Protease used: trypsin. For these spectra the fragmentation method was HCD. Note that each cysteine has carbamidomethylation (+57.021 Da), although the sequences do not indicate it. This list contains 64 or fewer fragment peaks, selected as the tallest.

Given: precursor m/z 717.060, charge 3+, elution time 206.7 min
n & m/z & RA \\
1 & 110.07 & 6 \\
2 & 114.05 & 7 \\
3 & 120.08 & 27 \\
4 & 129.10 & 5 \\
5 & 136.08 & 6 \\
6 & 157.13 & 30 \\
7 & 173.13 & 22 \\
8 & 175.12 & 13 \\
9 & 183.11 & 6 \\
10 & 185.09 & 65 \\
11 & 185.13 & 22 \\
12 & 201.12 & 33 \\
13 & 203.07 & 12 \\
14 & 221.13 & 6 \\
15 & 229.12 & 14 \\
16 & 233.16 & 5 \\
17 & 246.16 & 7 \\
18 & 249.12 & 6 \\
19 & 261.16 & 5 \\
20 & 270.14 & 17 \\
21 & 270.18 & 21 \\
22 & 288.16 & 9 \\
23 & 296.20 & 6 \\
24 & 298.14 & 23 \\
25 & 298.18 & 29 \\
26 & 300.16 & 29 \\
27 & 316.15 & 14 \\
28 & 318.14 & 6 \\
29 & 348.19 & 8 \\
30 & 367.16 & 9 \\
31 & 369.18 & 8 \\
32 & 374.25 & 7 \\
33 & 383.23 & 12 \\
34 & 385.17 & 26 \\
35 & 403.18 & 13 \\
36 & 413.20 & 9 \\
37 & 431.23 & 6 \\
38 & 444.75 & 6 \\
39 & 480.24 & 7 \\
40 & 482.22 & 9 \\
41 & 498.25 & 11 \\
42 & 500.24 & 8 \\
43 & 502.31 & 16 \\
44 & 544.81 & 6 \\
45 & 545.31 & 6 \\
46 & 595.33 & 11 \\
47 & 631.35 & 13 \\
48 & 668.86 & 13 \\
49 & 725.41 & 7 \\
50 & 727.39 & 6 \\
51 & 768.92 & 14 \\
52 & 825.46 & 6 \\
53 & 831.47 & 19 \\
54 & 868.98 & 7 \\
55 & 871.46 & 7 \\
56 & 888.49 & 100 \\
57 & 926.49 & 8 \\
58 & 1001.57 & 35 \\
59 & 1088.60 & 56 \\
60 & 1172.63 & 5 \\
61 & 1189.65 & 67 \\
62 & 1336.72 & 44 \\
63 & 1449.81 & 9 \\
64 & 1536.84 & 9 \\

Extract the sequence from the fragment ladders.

Precursor (3+) at m/z 717.060: neutral mass 2148.158 Da.

Reading the y ions from the C-terminus, with water plus a proton (19.018) as the start:
y1 175.12: +156.10 = R
y2 246.16: +71.04 = A
y3 374.25: +128.09 = K
y4 502.31: +128.06 = Q
y5 631.35: +129.04 = E
y7 831.47: +200.12 = a gap that could be L/I + S, or T + V
y8 888.49: +57.02 = G
y9 1001.57: +113.08 = L/I
y10 1088.60: +87.03 = S
y11 1189.65: +101.05 = T
y12 1336.72: +147.07 = F
y13 1449.81: +113.09 = L/I
y14 1536.84: +87.03 = S
Interval from the last y ion to the full peptide (MH+): 612.33 = an open gap

The b-ion series, read from the N-terminus, with a start of 1.007 (one proton):
b1 114.05: +113.04 = A with the terminal +42.01
b2 185.09: +71.04 = A
b3 298.18: +113.09 = L/I
b4 413.20: +115.02 = D
b5 500.24: +87.04 = S

b 500.24 plus y 1536.84 differs from the neutral mass plus two protons by 113.09 = L/I

These singly charged ions give only part of the sequence: (+42.01)-AALDSLSLFTSLG[200.12]EQKAR. Read L as L or I.

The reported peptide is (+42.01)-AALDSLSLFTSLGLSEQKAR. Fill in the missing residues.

200.12 = LS (calculated 200.116)
Whole peptide: calculated 2148.143 Da, measured 2148.158.

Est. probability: 99%
Ion assignments:
  114.05 b1
  120.08 Imm-F
  157.13 int AL-CO
  173.13 int SL-CO
  175.12 y1
  183.11 int SL-H2O
  185.09 b2
  185.13 int AL
  201.12 int SL
  203.07 int DS
  221.13 int FT-CO
  229.12 int LD
  233.16 int LF-CO
  246.16 y2
  249.12 int FT
  261.16 int LF
  270.14 int SLS-H2O
  270.18 a3
  288.16 int SLS
  298.14 int LDS-H2O
  298.18 b3
  300.16 int ALD
  316.15 int LDS
  348.19 int SLF
  374.25 y3
  403.18 int DSLS
  413.20 b4
  444.75 y8 2+
  482.22 b5-H2O
  500.24 b5
  502.31 y4
  544.81 y10 2+
  545.31 y10 2+ M+1
  595.33 y11 2+
  631.35 y5
  668.86 y12 2+
  725.41 y13 2+
  768.92 y14 2+
  825.46 y15 2+
  831.47 y7
  868.98 y16 2+
  871.46 y8-NH3
  888.49 y8
  926.49 y17 2+
  1001.57 y9
  1088.60 y10
  1172.63 y11-NH3
  1189.65 y11
  1336.72 y12
  1449.81 y13
  1536.84 y14